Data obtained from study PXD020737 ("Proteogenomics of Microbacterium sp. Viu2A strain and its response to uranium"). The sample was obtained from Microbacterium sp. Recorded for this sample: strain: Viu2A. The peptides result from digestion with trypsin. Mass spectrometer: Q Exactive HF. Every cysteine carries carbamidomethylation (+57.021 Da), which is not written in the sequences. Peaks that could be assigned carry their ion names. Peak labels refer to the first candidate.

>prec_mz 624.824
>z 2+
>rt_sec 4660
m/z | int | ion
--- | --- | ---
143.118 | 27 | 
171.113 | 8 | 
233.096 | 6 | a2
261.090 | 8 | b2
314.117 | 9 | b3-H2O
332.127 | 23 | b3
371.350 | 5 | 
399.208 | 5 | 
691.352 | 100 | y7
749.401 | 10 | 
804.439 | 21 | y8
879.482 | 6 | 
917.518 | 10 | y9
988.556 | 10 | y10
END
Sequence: EMALLPYAGAGR
P(correct): 0.90
Mods: none | Chemical formula: C55H89N15O16S | Neutral mass: 1247.633 Da